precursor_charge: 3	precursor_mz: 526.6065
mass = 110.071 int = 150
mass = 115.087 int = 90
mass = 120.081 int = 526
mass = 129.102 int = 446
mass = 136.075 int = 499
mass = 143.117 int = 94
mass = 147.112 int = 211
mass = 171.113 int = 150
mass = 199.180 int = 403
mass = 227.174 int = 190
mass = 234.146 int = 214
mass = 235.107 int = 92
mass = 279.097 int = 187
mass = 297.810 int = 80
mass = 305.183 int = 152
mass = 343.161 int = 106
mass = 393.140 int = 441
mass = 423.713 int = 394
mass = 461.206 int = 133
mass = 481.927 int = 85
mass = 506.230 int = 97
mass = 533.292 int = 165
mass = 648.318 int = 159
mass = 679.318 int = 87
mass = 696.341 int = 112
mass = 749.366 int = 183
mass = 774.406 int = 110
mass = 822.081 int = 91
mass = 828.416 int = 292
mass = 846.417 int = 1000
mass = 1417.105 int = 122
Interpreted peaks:
| m/z | ion |
|---|---|
| 147.112 | y1 +K |
| 234.146 | y2 +S |
| 305.183 | y3 +A |
| 533.292 | y5 +VE |
| 648.318 | y6 +D |
| 749.366 | y7 +T |
| 846.417 | y8 +P |
| 423.713 | y8^2+ |
| 227.174 | b2 +II |
| 129.102 | y1-H2O |
| 199.180 | a2 |
| 279.097 | internal YD |
| 343.161 | internal DNI |
| 393.140 | internal YDN |
| 136.075 | immonium Y |
Proposed peptides:
1) IIYDNIPTDVEASK, probability 0.99
Modifications: none | Monoisotopic mass: 1576.7985 Da | Precursor mass error: -0.5 ppm | Share of listed intensity explained: 67% | Cleavages seen: 8 of 13 | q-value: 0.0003 | Taxon: Flavobacterium johnsoniae | Order taken from the database: Y3-I6, V10-E11

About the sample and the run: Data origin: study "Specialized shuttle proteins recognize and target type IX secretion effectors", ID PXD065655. The material is from Flavobacterium johnsoniae. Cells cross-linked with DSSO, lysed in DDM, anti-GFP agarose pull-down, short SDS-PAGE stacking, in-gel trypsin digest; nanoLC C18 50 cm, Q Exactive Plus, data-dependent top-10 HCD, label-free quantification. Conditions of this sample: strain: CJ1827 (streptomycin-resistant derivative of ATCC 17061); material: cell lysate; medium: Casitone Yeast Extract (CYE); extract: anti-GFP co-immunoprecipitation after DSSO cross-linking. For digestion, trypsin was used. The mass spectrometer used for acquisition was Q Exactive Plus. Fragment m/z values are singly charged equivalents where a charge could be assigned, and as recorded otherwise.